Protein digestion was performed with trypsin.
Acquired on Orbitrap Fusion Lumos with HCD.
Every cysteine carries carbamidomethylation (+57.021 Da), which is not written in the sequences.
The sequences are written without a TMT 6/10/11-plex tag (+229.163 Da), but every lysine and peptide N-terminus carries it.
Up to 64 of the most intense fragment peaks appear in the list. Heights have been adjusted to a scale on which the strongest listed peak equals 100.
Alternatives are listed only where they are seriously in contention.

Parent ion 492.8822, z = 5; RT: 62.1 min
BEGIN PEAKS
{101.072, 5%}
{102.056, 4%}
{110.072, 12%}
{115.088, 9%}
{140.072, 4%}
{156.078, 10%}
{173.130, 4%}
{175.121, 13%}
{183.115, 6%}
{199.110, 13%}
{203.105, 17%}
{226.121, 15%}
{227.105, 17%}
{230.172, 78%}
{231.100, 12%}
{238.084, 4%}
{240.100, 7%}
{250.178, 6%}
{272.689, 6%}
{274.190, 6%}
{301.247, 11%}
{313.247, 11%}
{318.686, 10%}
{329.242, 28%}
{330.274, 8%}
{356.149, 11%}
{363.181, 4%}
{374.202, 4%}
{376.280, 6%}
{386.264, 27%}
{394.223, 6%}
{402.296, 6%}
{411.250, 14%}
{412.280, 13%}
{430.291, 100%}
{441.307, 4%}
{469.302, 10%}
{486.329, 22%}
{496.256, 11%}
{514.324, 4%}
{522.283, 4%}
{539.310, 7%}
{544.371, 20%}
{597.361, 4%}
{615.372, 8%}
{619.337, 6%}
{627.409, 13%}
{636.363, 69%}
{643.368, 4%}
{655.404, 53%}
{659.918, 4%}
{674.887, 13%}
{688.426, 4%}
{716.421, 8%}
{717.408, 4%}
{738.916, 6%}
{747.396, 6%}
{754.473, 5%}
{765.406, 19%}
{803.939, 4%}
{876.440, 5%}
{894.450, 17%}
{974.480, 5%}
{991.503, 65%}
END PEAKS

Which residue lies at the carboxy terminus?
R (arginine).

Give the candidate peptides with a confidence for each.
VTPQVTEQKPEEPQHVR
Assignment confidence: firm, 99%

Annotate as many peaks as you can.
{"430.291": "b2", "230.172": "intact tag", "636.363": "y5", "991.503": "y8", "655.404": "b4", "329.242": "b1", "486.329": "int. QK", "765.406": "y6", "894.450": "y7", "227.105": "int. PE", "203.105": "int. TE-CO", "226.121": "int. PQ", "411.250": "y3", "175.121": "y1", "199.110": "int. TP", "412.280": "b2-H2O", "674.887": "y9++", "627.409": "a4", "110.072": "imm(H)", "231.100": "int. TE", "301.247": "a1", "356.149": "int. PEE", "496.256": "y8++", "318.686": "y5++", "615.372": "int. EQK", "716.421": "int. TEQK", "539.310": "y4", "402.296": "a2", "394.223": "y3-NH3", "619.337": "y5-NH3", "274.190": "y2", "747.396": "y6-H2O", "738.916": "y10++", "101.072": "imm(Q)", "754.473": "b5", "876.440": "y7-H2O", "974.480": "y8-NH3", "597.361": "int. EQK-H2O", "374.202": "y6-H2O++", "102.056": "imm(E)", "522.283": "y4-NH3", "363.181": "int. PQH"}

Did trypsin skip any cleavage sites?
None present.

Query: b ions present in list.
b1, b2, b4 and b5.

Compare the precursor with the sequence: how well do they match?
Using the theoretical m/z of 492.8780, one obtains an error of +8.4 ppm.

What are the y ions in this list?
y1, y2, y3, y4, y5, y6, y7, y8, y9 and y10.